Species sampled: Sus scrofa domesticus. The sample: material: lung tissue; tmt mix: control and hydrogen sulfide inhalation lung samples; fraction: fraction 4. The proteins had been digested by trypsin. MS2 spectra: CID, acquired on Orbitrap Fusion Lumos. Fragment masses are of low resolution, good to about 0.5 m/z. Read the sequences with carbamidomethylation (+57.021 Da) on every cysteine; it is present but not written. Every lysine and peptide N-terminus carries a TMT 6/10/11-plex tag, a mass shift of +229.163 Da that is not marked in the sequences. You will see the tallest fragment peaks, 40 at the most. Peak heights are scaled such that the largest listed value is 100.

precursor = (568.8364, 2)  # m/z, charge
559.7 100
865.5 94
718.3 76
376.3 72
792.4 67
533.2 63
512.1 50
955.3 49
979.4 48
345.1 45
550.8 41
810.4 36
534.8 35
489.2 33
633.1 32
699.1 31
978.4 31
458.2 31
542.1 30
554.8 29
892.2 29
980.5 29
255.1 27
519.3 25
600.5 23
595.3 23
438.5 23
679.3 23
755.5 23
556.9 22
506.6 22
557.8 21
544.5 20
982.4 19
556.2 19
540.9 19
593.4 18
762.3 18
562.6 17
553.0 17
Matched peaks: 255.1 [y2-17]; 345.1 [b1]; 458.2 [b2]; 559.7 [prec-18(2+)]; 679.3 [y5]; 718.3 [b4]; 792.4 [y6]; 865.5 [b5]
Ranking:
1) DLLFFPR	0.90
PTMs: only the fixed ones
Error: -0.9 ppm
Matched intensity: 32%
Bond coverage: 4 of 6
Precursor neutral mass: 1135.658 Da
Stretches of unproven order: L3-F4, P6-R7